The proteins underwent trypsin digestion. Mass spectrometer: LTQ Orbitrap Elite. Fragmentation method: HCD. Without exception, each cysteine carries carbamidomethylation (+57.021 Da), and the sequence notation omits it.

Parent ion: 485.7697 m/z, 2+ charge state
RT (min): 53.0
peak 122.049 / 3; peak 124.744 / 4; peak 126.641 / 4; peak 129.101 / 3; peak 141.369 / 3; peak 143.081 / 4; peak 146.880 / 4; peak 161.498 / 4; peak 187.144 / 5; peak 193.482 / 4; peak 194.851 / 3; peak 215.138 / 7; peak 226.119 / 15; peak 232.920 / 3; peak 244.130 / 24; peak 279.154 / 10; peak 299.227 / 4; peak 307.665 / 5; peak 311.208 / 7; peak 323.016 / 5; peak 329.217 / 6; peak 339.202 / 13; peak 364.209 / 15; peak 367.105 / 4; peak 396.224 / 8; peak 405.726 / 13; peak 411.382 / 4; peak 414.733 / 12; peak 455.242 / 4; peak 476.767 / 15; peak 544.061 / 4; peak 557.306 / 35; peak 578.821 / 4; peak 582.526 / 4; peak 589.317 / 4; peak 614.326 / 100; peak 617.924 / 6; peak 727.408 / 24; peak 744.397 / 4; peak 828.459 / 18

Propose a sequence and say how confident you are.
AATLGPK[Succinyl]GR
ID confidence: 0.90

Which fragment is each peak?
557.306,y4
279.154,y4++
614.326,y5
307.665,y5++
727.408,y6
364.209,y6++
828.459,y7
414.733,y7++
143.081,b2
244.130,b3
405.726,y7-H2O++
226.119,b3-H2O
339.202,b4-H2O
396.224,b5-H2O
476.767,parent-H2O++
187.144,int(TL-CO)
215.138,int(TL)

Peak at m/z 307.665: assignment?
For m/z 307.665, the assignment is y5++: the last 5 residues (GPKGR), charge 2+.

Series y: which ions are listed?
y4, y5, y6 and y7.

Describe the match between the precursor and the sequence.
Against the calculated m/z of 485.7694, the error is +0.5 ppm.

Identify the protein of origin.
Heat shock protein 60, mitochondrial (HSP60, P19882), residues 49 to 57.